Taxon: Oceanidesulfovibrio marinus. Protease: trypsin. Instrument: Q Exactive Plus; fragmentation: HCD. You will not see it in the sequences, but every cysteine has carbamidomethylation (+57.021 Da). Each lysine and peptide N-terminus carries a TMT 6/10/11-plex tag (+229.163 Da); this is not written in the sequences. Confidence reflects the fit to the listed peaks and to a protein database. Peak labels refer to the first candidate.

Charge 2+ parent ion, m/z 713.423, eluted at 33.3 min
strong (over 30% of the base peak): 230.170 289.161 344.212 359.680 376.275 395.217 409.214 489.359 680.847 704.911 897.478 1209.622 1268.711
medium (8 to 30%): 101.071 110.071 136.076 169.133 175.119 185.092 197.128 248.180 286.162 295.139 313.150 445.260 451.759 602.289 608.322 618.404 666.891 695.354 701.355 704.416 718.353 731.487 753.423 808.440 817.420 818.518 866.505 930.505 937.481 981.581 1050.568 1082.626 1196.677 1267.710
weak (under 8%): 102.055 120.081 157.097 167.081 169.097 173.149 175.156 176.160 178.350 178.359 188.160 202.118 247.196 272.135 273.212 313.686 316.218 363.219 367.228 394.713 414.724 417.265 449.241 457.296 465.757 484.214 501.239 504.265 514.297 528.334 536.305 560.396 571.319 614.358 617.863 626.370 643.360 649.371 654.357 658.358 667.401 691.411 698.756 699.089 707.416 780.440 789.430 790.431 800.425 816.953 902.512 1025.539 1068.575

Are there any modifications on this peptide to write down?
Modifications to report: none.

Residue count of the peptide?
Peptide length = 8 residues.

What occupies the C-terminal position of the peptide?
Lysine, i.e. K.

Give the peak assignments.
y1 +K at 376.275, y2 +I at 489.359, y3 +E at 618.404, y4 +I at 731.487, y5 +S at 818.518, y6 +Y at 981.581, y7 +T at 1082.626, b1 +N at 344.212, b2 +T at 445.260, b3 +Y at 608.322, b4 +S at 695.354, b5 +I at 808.440, b6 +E at 937.481, b7 +I at 1050.568, b5-H2O at 790.431, a1 at 316.218, a2 at 417.265, a5 at 780.440, parent-H2O++ at 704.416, parent-NH3++ at 704.911, immonium E at 102.055, immonium Y at 136.076, intact tag at 230.170

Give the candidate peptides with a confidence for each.
NTYSIEIK, probability 0.99

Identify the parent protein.
Anti-sigma factor antagonist (E8L03_17965, A0ABX6NM39), residues 11 to 18 (not unique: other genes encoding it, 1).

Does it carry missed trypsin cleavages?
None.

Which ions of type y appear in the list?
y1, y2, y3, y4, y5, y6 and y7.

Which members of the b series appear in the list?
b1, b2, b3, b4, b5, b6 and b7.